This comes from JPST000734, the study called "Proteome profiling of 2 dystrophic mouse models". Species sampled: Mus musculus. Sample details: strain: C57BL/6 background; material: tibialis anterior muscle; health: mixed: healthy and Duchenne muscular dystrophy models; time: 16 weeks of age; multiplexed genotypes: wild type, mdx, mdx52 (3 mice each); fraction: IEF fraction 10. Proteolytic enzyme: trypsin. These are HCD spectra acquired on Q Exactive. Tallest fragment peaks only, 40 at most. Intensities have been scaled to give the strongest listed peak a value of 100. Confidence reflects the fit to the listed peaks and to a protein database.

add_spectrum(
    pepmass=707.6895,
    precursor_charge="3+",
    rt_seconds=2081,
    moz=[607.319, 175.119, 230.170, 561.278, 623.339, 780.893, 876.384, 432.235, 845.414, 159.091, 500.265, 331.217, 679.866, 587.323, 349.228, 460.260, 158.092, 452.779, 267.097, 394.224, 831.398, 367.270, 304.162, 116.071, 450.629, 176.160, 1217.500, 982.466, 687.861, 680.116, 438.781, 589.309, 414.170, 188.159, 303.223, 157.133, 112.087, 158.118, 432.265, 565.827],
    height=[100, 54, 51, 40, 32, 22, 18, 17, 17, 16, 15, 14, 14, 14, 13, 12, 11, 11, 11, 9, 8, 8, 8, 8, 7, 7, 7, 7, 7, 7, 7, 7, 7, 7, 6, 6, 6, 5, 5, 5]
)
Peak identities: y1 +R = 175.12, y3 +WA = 432.24, y4 +E = 561.28, y7 +EAD = 876.38, y10 +PED = 1217.50, y12 2+ +SK(+229.16) = 831.40, b1 +(+229.16)-T = 331.22, b2 +Q(+0.98) = 460.26, b4 2+ +SK(+229.16) = 452.78, b6 2+ +PE = 565.83, b7 2+ +D = 623.34, b8 2+ +E = 687.86, b10 2+ +AD = 780.89, b11 2+ +E = 845.41, y1-NH3 = 158.09, a1 = 303.22, a2 = 432.27, imm. R-NH3 = 112.09, imm. W = 159.09, tag ion = 230.17
Shortlist:
1) (+229.16)-TQ(+0.98)SK(+229.16)PEDEADEWAR - 0.99
Modifications: a TMT 6/10/11-plex tag on the N-terminus, deamidation on Q2 and a TMT 6/10/11-plex tag on K4; Formula: C85[13C]8H143N21[15N]2O33; Calculated monoisotopic mass: 2120.0428 Da; Precursor error: +1.8 ppm; Share of listed intensity explained: 58%; Backbone bonds with an ion: 9 of 13; Source protein: LIM domain-binding protein 3 (Ldb3, Q9JKS4); Protein positions: 249-262; Precursor neutral mass: 2120.047 Da